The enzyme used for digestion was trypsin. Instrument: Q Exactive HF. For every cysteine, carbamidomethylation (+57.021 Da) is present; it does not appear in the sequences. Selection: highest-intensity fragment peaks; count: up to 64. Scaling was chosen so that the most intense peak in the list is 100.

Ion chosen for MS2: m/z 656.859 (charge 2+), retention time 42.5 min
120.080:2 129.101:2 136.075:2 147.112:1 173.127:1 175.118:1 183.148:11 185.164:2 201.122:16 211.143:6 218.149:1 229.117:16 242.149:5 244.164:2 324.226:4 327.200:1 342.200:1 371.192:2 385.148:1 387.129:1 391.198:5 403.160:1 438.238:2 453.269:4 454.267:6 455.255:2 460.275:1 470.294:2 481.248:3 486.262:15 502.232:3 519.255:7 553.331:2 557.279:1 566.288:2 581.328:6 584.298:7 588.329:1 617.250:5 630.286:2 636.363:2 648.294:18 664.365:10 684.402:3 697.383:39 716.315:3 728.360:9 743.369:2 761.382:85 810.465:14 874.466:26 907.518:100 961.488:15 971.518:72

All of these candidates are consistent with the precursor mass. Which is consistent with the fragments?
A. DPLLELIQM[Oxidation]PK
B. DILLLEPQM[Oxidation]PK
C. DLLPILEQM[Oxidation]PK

The answer is DLLPILEQM[Oxidation]PK, option C. b and y ions matched in the spectrum: 5 for A, 8 for B and 11 for C.

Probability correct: 99%
Interpreted peaks: 129.101 y1-H2O; 147.112 y1; 183.148 internal LP-CO; 201.122 a2; 211.143 internal LP; 229.117 b2; 244.164 y2; 324.226 internal LLP; 327.200 y3-CH4SO; 342.200 b3; 371.192 internal LEQ; 391.198 y3; 453.269 internal PILE; 455.255 y4-CH4SO; 486.262 y8^2+; 502.232 y4-NH3; 519.255 y4; 581.328 internal PILEQ; 584.298 y5-CH4SO; 630.286 y5-H2O; 648.294 y5; 697.383 y6-CH4SO; 728.360 internal PILEQM[Oxidation]; 743.369 y6-H2O; 761.382 y6; 810.465 y7-CH4SO; 874.466 y7; 907.518 y8-CH4SO; 971.518 y8